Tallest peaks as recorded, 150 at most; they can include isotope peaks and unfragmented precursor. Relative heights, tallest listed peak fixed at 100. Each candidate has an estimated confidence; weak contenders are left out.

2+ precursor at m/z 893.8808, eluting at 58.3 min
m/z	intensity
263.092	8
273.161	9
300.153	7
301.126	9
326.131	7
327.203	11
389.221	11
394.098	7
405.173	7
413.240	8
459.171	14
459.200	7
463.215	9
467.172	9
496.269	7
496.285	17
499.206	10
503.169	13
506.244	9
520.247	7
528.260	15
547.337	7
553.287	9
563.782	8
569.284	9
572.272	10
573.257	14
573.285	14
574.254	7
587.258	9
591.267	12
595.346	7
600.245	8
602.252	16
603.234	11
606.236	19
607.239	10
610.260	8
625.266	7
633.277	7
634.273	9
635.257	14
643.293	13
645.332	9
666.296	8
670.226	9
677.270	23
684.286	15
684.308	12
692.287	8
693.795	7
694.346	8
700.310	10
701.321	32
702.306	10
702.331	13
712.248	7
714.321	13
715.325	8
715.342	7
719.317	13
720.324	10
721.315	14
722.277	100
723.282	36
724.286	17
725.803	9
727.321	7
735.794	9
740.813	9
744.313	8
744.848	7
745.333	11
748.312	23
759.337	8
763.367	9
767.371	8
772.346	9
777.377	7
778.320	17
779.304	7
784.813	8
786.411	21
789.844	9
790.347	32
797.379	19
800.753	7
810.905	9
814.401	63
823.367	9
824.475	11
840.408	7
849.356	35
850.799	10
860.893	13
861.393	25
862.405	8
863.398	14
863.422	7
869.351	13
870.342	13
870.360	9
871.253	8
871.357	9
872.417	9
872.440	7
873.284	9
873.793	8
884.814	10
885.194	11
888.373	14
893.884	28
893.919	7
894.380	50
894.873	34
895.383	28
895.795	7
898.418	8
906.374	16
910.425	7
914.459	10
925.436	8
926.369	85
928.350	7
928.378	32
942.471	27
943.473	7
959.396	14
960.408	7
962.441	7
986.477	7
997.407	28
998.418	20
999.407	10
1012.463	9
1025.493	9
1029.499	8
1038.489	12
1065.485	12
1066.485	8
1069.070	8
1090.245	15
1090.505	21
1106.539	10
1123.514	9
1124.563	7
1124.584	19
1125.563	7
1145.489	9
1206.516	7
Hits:
1) ALDLDDFAGFSC(+57.02)DQGR (99%)
Modifications: carbamidomethylation on C12
Calculated mass: 1785.7628 Da
Explained intensity: 31%
Backbone bonds with an ion: 9 of 15
Observed mass: 1785.747 Da
Termini: one end was not made by the enzyme
Order taken from the database: A1-D3, C12-R16
Peak labels: y5 at 635.257; y6 at 722.277; y7 at 869.351; y8 at 926.369; y9 at 997.407; y9++ at 499.206; y13++ at 744.313; b3 at 300.153; b4 at 413.240; b5 at 528.260; b6 at 643.293; b7 at 790.347; b8 at 861.393; b10 at 1065.485; y13-NH3++ at 735.794; y15-H2O++ at 849.356; b6-H2O at 625.266; b7-H2O at 772.346; parent++ at 893.884; internal-DLDD at 459.171; y6 isotope at 723.282; y6 2nd isotope at 724.286; y7 isotope at 870.360; y7 2nd isotope at 871.357; parent++ isotope at 894.380; y9 isotope at 998.418; b10 isotope at 1066.485

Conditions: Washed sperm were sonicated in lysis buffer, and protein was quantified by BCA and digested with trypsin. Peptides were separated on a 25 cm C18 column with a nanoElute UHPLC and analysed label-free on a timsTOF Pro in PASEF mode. Cleavage enzyme: trypsin. MS/MS acquired on timsTOF Pro.